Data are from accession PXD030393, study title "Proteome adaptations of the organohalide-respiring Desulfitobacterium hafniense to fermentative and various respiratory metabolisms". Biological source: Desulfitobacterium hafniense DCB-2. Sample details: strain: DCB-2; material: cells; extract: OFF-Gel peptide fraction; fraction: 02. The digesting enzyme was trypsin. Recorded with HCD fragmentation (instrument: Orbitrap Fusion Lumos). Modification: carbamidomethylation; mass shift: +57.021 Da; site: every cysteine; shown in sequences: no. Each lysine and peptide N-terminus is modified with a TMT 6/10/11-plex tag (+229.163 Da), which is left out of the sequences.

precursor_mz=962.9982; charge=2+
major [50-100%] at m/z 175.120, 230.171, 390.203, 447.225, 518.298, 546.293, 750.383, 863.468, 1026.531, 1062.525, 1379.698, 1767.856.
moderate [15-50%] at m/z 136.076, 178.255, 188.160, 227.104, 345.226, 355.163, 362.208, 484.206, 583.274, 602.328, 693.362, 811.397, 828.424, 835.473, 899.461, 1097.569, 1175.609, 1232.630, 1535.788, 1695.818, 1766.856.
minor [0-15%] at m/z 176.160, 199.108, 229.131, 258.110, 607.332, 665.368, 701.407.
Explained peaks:
| m/z | ion |
|---|---|
| 175.120 | y1 +R |
| 345.226 | y3 +VA |
| 602.328 | y5 +QE |
| 828.424 | y7 +PE |
| 899.461 | y8 +A |
| 1062.525 | y9 +Y |
| 1175.609 | y10 +I |
| 1232.630 | y11 +G |
| 1379.698 | y12 +F |
| 1535.788 | y14 +GV |
| 390.203 | b1 +C |
| 447.225 | b2 +G |
| 546.293 | b3 +V |
| 693.362 | b4 +F |
| 750.383 | b5 +G |
| 863.468 | b6 +I |
| 1026.531 | b7 +Y |
| 1097.569 | b8 +A |
| 229.131 | y2-NH3 |
| 811.397 | y7-NH3 |
| 362.208 | a1 |
| 518.298 | a3 |
| 665.368 | a4 |
| 835.473 | a6 |
| 199.108 | internal-PE-CO |
| 227.104 | internal-PE |
| 258.110 | internal-EQ |
| 355.163 | internal-PEQ |
| 484.206 | internal-PEQE |
| 583.274 | internal-PEQEV |
| 136.076 | imm. Y |
| 230.171 | tag ion |
Assignment: CGVFGIYAPEQEVAR (confidence 99%)
Modified residues: only the fixed ones
Chemical formula: C83[13C]4H134N21[15N]O25S
Backbone bonds with an ion: 11 of 14
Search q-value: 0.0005
Protein match: Amidophosphoribosyltransferase (purF, B8FP02)